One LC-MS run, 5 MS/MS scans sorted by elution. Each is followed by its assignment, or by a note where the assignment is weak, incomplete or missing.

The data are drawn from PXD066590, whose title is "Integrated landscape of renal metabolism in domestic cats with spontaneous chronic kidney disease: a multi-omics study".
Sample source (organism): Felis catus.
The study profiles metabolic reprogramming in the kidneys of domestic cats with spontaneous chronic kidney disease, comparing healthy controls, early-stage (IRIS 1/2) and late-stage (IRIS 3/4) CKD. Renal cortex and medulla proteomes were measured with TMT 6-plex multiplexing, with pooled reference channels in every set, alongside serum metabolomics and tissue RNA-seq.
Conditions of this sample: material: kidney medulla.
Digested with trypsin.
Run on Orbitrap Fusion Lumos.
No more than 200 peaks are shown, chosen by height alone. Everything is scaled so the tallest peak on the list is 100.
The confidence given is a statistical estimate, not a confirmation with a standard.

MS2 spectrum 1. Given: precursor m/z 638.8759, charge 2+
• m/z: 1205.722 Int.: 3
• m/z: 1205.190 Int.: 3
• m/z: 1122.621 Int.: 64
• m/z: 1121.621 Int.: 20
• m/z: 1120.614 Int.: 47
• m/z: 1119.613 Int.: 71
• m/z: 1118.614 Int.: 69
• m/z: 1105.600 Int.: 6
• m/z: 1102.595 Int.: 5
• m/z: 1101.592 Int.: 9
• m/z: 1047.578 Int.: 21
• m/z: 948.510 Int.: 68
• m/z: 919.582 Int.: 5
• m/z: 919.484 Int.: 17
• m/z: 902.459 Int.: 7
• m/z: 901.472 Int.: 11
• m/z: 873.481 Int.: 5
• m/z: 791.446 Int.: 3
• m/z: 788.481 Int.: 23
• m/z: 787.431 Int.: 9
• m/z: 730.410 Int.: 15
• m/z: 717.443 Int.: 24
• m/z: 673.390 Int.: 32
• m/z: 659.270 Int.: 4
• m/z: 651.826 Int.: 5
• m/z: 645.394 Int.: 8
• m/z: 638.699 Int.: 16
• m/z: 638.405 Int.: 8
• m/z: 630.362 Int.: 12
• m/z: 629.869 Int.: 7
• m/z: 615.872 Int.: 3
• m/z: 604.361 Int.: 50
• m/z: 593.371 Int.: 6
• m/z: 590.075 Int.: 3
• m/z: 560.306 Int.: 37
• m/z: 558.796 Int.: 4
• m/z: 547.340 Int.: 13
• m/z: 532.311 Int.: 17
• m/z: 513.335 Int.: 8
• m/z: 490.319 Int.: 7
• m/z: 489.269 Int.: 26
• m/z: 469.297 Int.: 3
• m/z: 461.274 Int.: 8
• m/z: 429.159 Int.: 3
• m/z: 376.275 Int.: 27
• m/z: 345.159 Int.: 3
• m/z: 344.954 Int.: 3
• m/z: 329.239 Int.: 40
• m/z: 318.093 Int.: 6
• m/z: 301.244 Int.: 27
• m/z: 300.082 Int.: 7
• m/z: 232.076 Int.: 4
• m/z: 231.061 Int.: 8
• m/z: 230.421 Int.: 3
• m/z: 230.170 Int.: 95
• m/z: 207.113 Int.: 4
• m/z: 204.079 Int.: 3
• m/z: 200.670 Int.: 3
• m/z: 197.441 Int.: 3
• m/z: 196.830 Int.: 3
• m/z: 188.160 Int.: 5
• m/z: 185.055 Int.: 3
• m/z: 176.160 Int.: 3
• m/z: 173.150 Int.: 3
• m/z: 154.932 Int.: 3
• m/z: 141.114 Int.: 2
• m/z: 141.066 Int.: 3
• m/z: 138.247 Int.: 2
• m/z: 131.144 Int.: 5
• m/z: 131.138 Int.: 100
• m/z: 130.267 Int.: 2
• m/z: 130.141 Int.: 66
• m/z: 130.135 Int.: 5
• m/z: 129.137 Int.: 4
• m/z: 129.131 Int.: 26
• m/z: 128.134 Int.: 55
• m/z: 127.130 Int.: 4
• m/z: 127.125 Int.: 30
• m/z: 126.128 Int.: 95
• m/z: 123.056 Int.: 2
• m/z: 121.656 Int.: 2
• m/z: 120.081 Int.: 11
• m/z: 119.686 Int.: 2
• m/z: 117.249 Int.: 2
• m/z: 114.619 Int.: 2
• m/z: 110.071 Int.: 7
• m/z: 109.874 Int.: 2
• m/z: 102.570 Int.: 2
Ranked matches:
- [+229.1629]-VC[+57.0215]ALGGNK[+229.1629] [99%]
Elemental formula: C49[13C]8H99N13[15N]2O15S | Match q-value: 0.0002
Peak identities: reporter ion (126.13); reporter ion (127.13); reporter ion (127.13); reporter ion (128.13); reporter ion (129.13); reporter ion (129.14); reporter ion (130.14); reporter ion (130.14); reporter ion (131.14); reporter ion (131.14); internal C[+57.0215]A-CO (204.08); whole tag (230.17); internal C[+57.0215]A (232.08); a1 (301.24); b1 (329.24); internal C[+57.0215]AL (345.16); y1 (376.28); a2 (461.27); b2 (489.27); y2 (490.32); a3 (532.31); y3 (547.34); b3 (560.31); y4 (604.36); parent-H2O(2+) (629.87); parent-NH3(2+) (630.36); a4 (645.39); b4 (673.39); y5 (717.44); b5 (730.41); b6 (787.43); y6 (788.48); a7 (873.48); b7 (901.47); y7 (948.51)

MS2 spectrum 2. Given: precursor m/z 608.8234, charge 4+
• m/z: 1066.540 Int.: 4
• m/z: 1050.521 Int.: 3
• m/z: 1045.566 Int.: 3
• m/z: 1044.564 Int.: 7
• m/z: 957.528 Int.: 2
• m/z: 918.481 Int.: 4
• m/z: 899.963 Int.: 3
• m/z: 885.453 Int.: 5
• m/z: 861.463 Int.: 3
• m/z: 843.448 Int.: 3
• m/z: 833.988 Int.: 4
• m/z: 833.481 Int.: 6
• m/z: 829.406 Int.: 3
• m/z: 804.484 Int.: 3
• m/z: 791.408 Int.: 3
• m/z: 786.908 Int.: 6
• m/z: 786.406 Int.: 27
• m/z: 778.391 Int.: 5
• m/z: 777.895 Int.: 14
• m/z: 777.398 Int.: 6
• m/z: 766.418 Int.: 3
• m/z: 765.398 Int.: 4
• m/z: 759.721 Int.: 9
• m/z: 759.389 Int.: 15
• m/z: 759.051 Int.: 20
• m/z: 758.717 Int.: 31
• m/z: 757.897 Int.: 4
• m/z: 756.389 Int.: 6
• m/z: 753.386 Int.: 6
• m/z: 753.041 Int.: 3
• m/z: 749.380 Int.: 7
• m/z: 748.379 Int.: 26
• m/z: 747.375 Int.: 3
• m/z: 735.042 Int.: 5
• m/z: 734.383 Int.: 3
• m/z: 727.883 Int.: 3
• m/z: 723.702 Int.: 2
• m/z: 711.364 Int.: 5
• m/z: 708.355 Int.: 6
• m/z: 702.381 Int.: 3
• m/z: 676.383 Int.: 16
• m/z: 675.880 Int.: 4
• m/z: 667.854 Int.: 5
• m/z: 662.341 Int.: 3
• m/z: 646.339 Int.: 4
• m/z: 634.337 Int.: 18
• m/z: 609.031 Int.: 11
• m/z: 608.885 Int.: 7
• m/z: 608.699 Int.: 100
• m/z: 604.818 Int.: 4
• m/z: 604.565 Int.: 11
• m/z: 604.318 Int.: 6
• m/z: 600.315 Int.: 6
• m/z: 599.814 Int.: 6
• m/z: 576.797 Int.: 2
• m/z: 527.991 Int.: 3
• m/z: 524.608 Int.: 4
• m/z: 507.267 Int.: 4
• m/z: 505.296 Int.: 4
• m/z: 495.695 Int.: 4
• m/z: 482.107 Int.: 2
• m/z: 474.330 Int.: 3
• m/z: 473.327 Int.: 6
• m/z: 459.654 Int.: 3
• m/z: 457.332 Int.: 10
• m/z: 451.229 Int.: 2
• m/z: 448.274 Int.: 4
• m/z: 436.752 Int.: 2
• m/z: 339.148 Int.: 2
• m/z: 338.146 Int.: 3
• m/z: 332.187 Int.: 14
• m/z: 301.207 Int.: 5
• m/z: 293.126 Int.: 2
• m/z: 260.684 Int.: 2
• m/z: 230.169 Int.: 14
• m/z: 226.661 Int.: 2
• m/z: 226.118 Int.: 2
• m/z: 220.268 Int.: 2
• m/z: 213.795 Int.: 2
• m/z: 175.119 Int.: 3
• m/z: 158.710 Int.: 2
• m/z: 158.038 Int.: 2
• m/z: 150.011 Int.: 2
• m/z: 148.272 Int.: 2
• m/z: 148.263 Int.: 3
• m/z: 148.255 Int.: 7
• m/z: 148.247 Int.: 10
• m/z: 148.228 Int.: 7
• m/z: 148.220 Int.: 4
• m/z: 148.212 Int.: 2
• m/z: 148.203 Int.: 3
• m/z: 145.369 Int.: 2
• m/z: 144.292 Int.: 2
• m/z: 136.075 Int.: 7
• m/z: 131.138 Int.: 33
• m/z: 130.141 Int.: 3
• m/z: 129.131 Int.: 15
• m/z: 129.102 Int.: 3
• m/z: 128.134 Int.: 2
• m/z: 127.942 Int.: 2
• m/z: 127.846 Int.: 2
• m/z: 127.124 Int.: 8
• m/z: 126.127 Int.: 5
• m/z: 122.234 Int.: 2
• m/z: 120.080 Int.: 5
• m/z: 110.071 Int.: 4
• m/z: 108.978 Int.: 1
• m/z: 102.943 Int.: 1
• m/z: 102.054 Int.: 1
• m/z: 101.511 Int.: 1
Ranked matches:
- [+229.1629]-AFGENIGYSEK[+229.1629]DRFQGR [99%]
Elemental formula: C102[13C]8H168N28[15N]2O32 | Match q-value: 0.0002
Peak identities: imm. E (102.05); imm. F (120.08); reporter ion (126.13); reporter ion (127.12); reporter ion (128.13); reporter ion (129.13); reporter ion (130.14); reporter ion (131.14); imm. Y (136.08); y1 (175.12); whole tag (230.17); b1 (301.21); y5(2+) (332.19); b2 (448.27); b3 (505.30); y4 (507.27); y11(3+) (524.61); y13(3+) (600.32); parent-H2O(4+) (604.32); parent-NH3(4+) (604.57); parent-NH3(4+) M+1 (604.82); b4 (634.34); y5-NH3 (646.34); y15(3+) (662.34); y9-NH3(2+) (667.85); y16(3+) (711.36); b15(3+) (734.38); b5 (748.38); b5 M+1 (749.38); b16(3+) (753.39); y10(2+) (757.90); y11-H2O(2+) (777.40); y11-NH3(2+) (777.90); y11-NH3(2+) M+1 (778.39); y11(2+) (786.41); y11(2+) M+1 (786.91); b6-H2O (843.45); b6 (861.46); b12(2+) (885.45); y13(2+) (899.96); b7 (918.48); y16(2+) (1066.54)

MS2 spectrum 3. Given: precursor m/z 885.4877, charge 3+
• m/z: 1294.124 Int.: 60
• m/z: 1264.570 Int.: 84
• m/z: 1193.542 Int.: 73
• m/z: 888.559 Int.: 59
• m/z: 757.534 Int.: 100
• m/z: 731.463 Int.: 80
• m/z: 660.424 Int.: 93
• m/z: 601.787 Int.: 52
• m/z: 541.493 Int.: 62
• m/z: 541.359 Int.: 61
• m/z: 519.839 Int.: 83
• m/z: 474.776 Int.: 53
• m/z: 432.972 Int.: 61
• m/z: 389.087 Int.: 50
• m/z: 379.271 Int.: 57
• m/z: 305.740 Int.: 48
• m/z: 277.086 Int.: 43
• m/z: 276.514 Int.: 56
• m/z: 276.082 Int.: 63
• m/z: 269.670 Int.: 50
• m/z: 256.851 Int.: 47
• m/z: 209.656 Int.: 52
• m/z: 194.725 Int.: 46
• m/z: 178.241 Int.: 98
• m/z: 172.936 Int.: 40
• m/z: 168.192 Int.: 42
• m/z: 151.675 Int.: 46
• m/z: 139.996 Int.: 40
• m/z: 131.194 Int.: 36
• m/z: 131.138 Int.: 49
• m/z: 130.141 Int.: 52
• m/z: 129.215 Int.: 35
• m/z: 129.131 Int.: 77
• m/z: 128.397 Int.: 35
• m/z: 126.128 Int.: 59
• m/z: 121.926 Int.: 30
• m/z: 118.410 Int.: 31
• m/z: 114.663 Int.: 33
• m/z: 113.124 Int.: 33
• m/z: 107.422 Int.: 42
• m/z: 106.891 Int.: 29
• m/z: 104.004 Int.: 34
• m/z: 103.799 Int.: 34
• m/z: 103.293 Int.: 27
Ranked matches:
- [+229.1629]-GLK[+229.1629]PPSAPLAASEVTNSNSAER [60%]
- none of these [40%]
Peak identities: reporter ion (126.13); reporter ion (129.13); reporter ion (130.14); reporter ion (131.14); b3(2+) (379.27); b6(2+) (519.84); b9(2+) (660.42); b11(2+) (731.46); b3 (757.53); y11 (1193.54); y12 (1264.57)

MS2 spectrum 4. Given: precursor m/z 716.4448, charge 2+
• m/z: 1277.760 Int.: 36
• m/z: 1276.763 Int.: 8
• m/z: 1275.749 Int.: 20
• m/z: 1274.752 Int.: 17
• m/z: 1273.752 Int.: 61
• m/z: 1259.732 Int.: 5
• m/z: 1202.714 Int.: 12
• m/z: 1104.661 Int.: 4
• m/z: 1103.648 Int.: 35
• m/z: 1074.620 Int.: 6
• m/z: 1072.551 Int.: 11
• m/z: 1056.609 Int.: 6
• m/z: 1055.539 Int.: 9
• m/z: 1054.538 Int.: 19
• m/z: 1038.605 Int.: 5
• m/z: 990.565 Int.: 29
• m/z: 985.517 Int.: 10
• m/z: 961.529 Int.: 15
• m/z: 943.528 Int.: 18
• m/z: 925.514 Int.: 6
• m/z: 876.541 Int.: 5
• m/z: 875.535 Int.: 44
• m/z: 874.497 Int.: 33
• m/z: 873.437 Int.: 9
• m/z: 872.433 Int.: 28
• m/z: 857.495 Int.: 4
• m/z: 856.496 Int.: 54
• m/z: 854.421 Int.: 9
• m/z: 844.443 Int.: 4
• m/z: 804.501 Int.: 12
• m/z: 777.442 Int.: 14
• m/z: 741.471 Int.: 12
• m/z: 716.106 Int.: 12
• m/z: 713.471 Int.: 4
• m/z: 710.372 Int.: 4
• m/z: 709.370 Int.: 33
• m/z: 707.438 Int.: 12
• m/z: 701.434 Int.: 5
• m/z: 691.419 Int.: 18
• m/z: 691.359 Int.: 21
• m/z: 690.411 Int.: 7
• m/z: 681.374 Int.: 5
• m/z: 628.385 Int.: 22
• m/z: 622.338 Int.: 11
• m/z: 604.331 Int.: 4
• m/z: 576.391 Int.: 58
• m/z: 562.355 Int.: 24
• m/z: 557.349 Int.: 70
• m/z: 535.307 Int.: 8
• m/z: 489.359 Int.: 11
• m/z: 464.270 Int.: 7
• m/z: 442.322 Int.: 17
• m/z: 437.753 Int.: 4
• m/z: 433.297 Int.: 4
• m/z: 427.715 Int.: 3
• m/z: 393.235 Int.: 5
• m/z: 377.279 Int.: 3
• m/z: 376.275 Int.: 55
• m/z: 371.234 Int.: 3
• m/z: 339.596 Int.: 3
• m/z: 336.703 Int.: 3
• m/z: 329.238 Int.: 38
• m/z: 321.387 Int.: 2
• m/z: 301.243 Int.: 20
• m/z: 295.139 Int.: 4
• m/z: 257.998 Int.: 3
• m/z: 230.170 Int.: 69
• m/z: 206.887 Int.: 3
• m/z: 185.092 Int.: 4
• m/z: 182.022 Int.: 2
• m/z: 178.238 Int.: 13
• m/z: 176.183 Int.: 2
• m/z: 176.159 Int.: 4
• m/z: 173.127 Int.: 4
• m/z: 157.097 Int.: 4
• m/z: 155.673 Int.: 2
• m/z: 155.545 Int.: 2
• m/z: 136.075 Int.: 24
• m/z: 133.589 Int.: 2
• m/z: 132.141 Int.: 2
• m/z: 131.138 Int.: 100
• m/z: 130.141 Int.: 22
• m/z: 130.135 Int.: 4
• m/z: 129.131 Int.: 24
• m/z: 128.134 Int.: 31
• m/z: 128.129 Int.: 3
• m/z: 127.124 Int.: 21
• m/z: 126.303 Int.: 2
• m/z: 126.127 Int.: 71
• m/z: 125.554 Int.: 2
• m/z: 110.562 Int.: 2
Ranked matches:
- [+229.1629]-VLDALDSIK[+229.1629] [99%]
Elemental formula: C59[13C]8H116N12[15N]2O19 | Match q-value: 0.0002
Peak identities: reporter ion (126.13); reporter ion (127.12); reporter ion (128.13); reporter ion (128.13); reporter ion (129.13); reporter ion (130.14); reporter ion (130.14); reporter ion (131.14); reporter ion M+1 (132.14); whole tag (230.17); a1 (301.24); b1 (329.24); y1 (376.28); y1 M+1 (377.28); b2 (442.32); y2 (489.36); b3 (557.35); y3 (576.39); b4 (628.39); y4 (691.42); parent-H2O(2+) (707.44); a5 (713.47); b5 (741.47); y5 (804.50); b6 (856.50); b6 M+1 (857.50); y6 (875.54); y6 M+1 (876.54); b7-H2O (925.51); b7 (943.53); y7 (990.57); b8-H2O (1038.61); b8 (1056.61); y8 (1103.65)
Another precursor seems to contribute: [+229.1629]-YAASSYLSLSPSQWK[+229.1629] [z=3] - b2 (464.27); b3 (535.31); y2 (562.36); b4 (622.34); y3 (690.41); b5 (709.37); y4 (777.44); b6 (872.43); y5 (874.50); y6 (961.53); b7 (985.52); b8 (1072.55); y7 (1074.62)

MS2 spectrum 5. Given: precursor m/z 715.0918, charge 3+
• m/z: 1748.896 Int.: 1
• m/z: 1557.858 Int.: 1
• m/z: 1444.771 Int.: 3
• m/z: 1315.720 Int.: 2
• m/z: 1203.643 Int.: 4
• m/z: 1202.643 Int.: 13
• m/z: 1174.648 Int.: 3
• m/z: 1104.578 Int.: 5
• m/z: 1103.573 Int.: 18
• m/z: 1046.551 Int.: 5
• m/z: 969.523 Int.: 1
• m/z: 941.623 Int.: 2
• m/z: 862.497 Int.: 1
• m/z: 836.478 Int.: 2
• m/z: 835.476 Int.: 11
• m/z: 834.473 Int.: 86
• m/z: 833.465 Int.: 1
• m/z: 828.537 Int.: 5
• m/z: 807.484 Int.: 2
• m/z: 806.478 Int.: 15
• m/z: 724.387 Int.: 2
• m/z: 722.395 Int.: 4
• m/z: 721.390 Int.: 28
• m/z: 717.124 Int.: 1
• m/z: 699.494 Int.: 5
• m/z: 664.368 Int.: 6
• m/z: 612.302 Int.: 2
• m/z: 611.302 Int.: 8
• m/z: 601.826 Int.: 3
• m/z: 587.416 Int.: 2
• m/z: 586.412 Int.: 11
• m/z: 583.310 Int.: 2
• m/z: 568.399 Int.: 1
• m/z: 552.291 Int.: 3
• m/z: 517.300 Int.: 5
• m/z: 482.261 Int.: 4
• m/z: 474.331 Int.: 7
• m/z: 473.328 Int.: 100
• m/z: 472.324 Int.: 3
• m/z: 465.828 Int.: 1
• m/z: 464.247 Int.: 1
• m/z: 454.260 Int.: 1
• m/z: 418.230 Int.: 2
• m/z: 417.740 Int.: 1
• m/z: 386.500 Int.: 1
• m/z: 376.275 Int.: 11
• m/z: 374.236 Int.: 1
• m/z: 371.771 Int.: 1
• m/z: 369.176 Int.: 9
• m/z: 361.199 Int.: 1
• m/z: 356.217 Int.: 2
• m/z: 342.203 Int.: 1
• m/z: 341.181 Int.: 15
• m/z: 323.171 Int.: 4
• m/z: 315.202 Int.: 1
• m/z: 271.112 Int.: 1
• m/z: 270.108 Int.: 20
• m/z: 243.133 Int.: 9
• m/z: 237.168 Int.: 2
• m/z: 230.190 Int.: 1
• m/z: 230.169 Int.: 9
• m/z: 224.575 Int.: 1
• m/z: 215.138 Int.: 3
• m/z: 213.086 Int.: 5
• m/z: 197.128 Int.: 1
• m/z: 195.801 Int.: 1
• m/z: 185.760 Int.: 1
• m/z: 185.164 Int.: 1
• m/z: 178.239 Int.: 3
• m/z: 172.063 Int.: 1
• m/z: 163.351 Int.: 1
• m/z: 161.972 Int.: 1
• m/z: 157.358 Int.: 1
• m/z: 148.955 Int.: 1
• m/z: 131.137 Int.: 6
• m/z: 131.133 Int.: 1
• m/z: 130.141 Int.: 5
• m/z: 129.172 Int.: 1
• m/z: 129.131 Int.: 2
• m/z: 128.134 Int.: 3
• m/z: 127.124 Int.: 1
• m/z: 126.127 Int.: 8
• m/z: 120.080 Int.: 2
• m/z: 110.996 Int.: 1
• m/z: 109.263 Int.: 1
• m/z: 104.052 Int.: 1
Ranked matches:
- [+229.1629]-GMVFGIPDGVLELIPK[+229.1629] [99%]
Elemental formula: C95[13C]8H169N19[15N]2O25S | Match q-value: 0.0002
Peak identities: imm. M (104.05); imm. F (120.08); reporter ion (126.13); reporter ion (127.12); reporter ion (128.13); reporter ion (129.13); reporter ion (130.14); reporter ion (131.13); reporter ion (131.14); internal PD (213.09); internal LE-CO (215.14); whole tag (230.17); y2(2+) (237.17); internal LE (243.13); internal PDG (270.11); internal PDG M+1 (271.11); internal VLE (342.20); internal LEL (356.22); internal PDGV (369.18); y1 (376.28); b2 (418.23); y2 (473.33); y2 M+1 (474.33); internal PDGVL (482.26); b3 (517.30); y3-H2O (568.40); y3 (586.41); y3 M+1 (587.42); internal PDGVLE (611.30); internal PDGVLE M+1 (612.30); b4 (664.37); y4 (699.49); b5 (721.39); b5 M+1 (722.40); a6 (806.48); a6 M+1 (807.48); y5 (828.54); b6 (834.47); b6 M+1 (835.48); b6 M+2 (836.48); y6 (941.62); b8 (1046.55); b9 (1103.57); b9 M+1 (1104.58); a10 (1174.65); b10 (1202.64); b10 M+1 (1203.64); b11 (1315.72); b12 (1444.77); b13 (1557.86)